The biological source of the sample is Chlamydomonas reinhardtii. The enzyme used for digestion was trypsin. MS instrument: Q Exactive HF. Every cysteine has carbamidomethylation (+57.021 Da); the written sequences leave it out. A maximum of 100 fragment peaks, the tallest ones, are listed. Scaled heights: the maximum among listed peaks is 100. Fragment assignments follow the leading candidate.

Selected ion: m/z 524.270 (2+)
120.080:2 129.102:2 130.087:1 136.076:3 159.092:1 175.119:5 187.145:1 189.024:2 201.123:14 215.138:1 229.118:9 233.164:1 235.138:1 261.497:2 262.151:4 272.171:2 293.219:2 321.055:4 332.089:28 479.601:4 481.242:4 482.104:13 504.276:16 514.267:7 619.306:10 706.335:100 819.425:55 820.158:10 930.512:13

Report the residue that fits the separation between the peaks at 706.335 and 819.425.
Gap 113.090: leucine or isoleucine (L/I), residue mass 113.084.

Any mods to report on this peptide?
None to report.

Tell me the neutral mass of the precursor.
The expression (m/z − 1.00728) × 2 evaluates to 1046.525 Da.

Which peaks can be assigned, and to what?
175.12 y1, 262.15 y2, 504.28 y4, 619.31 y5, 706.34 y6, 819.43 y7, 229.12 b2, 201.12 a2

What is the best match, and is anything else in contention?
DLISDLESR - 0.99

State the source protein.
Tyrosine specific protein phosphatases domain-containing protein (CHLRE_06g284650v5, A8J277), residues 197 to 205.

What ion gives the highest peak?
At m/z 706.335: y6, corresponding to the last 6 residues (SDLESR), charge 1+.